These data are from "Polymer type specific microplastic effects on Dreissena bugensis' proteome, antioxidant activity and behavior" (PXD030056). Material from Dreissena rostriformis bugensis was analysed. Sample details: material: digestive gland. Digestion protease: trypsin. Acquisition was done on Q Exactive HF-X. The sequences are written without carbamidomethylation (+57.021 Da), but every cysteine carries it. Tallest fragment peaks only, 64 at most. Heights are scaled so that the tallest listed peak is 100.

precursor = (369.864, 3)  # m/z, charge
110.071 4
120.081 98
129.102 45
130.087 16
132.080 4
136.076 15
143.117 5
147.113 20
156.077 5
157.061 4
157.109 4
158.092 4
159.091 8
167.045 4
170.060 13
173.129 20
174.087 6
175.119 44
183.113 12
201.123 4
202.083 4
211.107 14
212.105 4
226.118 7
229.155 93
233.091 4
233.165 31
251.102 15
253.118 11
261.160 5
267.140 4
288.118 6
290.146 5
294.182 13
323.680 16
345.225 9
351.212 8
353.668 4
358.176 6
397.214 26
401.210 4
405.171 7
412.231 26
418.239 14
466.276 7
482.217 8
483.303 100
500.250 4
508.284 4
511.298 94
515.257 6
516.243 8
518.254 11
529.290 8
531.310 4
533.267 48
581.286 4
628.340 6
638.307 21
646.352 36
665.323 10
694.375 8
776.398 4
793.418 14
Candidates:
#1 NSLFIDRDK [very likely]
Modifications: none
Matched intensity: 35%
Backbone bonds with an ion: 6 of 8
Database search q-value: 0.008
Observed mass: 1106.570 Da
Assigned peaks:
110.071 4 = unknown
120.081 98 = F immonium
129.102 45 = y1-H2O
130.087 16 = y1-NH3
132.080 4 = unknown
136.076 15 = unknown
143.117 5 = unknown
147.113 20 = y1
156.077 5 = unknown
157.061 4 = unknown
157.109 4 = unknown
158.092 4 = unknown
159.091 8 = unknown
167.045 4 = unknown
170.060 13 = unknown
173.129 20 = unknown
174.087 6 = a2
175.119 44 = unknown
183.113 12 = unknown
201.123 4 = unknown
202.083 4 = b2
211.107 14 = unknown
212.105 4 = unknown
226.118 7 = unknown
229.155 93 = unknown
233.091 4 = unknown
233.165 31 = unknown
251.102 15 = unknown
253.118 11 = unknown
261.160 5 = unknown
267.140 4 = y4²⁺
288.118 6 = unknown
290.146 5 = unknown
294.182 13 = unknown
323.680 16 = y5²⁺
345.225 9 = unknown
351.212 8 = unknown
353.668 4 = unknown
358.176 6 = unknown
397.214 26 = y6²⁺
401.210 4 = y3-NH3
405.171 7 = unknown
412.231 26 = unknown
418.239 14 = y3
466.276 7 = unknown
482.217 8 = unknown
483.303 100 = unknown
500.250 4 = int IDRD
508.284 4 = unknown
511.298 94 = unknown
515.257 6 = y4-H2O
516.243 8 = y4-NH3
518.254 11 = unknown
529.290 8 = unknown
531.310 4 = unknown
533.267 48 = y4
581.286 4 = unknown
628.340 6 = y5-H2O
638.307 21 = unknown
646.352 36 = y5
665.323 10 = unknown
694.375 8 = unknown
776.398 4 = y6-NH3
793.418 14 = y6